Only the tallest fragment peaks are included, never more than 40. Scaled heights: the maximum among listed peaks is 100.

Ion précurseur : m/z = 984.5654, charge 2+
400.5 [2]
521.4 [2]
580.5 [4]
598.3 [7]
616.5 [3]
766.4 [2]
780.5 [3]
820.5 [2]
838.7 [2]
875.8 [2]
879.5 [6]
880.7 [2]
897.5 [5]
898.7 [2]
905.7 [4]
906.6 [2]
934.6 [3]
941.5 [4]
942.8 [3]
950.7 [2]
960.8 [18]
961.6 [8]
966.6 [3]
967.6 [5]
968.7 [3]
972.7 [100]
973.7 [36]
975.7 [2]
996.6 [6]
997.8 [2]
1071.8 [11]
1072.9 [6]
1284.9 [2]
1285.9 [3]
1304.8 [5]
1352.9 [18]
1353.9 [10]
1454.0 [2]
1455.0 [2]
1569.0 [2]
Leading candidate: GTPTSATPALVPPPPALPGVK (high, 90%)
PTMs: none; Calculated mass: 1967.1092 Da; Mass error: +3.6 ppm; Explained intensity: 75%; Stretches of unproven order: G1-T2, P3-A6, P8-L10, P13-L17, P18-K21
Annotation:
400.5 [2] ?
521.4 [2] ?
580.5 [4] ?
598.3 [7] b7-H2O
616.5 [3] b7
766.4 [2] b9-H2O
780.5 [3] ?
820.5 [2] ?
838.7 [2] ?
875.8 [2] y9
879.5 [6] b10-H2O
880.7 [2] b10-H2O+i
897.5 [5] b10
898.7 [2] b10+i
905.7 [4] y19^2
906.6 [2] ?
934.6 [3] ?
941.5 [4] ?
942.8 [3] ?
950.7 [2] ?
960.8 [18] ?
961.6 [8] ?
966.6 [3] ?
967.6 [5] ?
968.7 [3] ?
972.7 [100] y10
973.7 [36] y10+i
975.7 [2] ?
996.6 [6] b11
997.8 [2] b11+i
1071.8 [11] y11
1072.9 [6] y11+i
1284.9 [2] ?
1285.9 [3] ?
1304.8 [5] ?
1352.9 [18] y14
1353.9 [10] y14+i
1454.0 [2] y15
1455.0 [2] y15+i
1569.0 [2] b17

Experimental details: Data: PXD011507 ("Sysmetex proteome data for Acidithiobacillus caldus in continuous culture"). The sample was sourced from Acidithiobacillus caldus. Cleaved with trypsin. For these measurements the instrument was LTQ Orbitrap Elite and fragmentation was done by CID. MS2 resolution: low (0.5 m/z tolerance).